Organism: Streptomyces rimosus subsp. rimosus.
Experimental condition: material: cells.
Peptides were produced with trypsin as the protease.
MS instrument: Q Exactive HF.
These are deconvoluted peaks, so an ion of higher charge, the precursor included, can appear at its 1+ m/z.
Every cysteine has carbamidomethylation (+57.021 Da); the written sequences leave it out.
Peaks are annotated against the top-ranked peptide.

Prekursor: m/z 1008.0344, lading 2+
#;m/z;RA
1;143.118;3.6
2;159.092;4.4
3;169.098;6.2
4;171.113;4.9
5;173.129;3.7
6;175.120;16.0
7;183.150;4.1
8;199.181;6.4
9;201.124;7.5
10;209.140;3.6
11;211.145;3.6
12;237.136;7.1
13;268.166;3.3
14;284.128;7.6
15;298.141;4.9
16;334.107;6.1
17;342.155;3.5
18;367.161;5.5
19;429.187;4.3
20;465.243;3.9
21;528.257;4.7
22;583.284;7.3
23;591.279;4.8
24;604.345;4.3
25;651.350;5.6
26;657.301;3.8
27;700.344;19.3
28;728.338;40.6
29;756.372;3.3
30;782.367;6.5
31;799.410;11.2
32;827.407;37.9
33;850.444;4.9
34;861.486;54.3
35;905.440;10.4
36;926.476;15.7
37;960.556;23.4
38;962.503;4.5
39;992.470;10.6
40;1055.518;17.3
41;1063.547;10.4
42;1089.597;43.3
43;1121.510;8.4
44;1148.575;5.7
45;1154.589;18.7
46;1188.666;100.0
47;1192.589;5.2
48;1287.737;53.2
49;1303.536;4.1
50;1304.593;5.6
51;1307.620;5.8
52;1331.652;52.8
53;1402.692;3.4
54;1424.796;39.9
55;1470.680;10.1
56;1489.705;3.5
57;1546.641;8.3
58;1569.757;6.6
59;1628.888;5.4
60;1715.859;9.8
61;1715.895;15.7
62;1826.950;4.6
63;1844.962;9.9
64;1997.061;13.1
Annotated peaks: 1188.666: y10; 861.486: y7; 1287.737: y11; 1089.597: y9; 728.338: b7; 1424.796: y12; 827.407: b8; 960.556: y8; 700.344: a7; 1154.589: b11; 1055.518: b10; 175.120: y1; 926.476: b9; 799.410: a8; 1844.962: y16; 237.136: int HV; 651.350: y5; 1628.888: y14; 171.113: b2; 591.279: b6; 1826.950: y16-H2O; 429.187: int SGFH; 183.150: int PI-CO; 211.145: int PI; 209.140: int HV-CO; 143.118: a2; 342.155: int GFH
Likeliest peptide: AVESGFHVVEVPITFVER
Certainty: 99%
Mods: none
Error: +0.9 ppm
Matched intensity: 66%
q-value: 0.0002
Taxon: Streptomyces rimosus
Precursor neutral mass: 2014.054 Da
Residues whose order the peaks leave open: A1-V2, E3-S4, G5-F6, P12-I13, T14-E17